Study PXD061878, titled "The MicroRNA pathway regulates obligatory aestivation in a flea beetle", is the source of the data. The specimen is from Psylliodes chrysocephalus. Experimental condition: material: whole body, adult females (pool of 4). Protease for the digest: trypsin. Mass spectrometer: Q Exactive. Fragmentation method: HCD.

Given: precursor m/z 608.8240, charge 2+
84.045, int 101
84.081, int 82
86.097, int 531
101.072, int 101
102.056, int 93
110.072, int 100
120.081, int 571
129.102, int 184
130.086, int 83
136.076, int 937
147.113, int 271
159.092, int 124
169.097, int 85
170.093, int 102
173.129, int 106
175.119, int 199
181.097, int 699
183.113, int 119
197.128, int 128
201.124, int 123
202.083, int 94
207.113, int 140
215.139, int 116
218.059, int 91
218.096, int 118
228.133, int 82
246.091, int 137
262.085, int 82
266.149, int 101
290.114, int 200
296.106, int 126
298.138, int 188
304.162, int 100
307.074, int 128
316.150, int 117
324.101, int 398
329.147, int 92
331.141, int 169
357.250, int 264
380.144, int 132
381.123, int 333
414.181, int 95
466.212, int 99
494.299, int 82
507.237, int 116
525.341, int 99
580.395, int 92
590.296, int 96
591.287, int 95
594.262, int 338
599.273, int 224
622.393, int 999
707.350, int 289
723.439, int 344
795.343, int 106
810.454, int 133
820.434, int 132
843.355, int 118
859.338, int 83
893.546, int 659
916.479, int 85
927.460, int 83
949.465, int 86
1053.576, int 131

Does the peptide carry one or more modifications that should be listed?
Yes, carbamidomethylation on C2.

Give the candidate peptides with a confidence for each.
YC[Carbamidomethyl]GLTPPAPIK
Estimated probability: 99%
Runners-up: none in contention

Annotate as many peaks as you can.
622.393 → y6
136.076 → imm(Y)
893.546 → y9
86.097 → imm(L/I)
324.101 → b2
723.439 → y7
381.123 → b3
147.113 → y1
357.250 → y3
129.102 → y1-H2O
331.141 → int(C[Carbamidomethyl]GL)
1053.576 → y10
197.128 → int(LT-H2O)
296.106 → a2
215.139 → int(LT)
266.149 → int(PPA)
525.341 → y5
218.059 → int(C[Carbamidomethyl]G)
169.097 → int(PA)
130.086 → y1-NH3
84.081 → imm(K-NH3)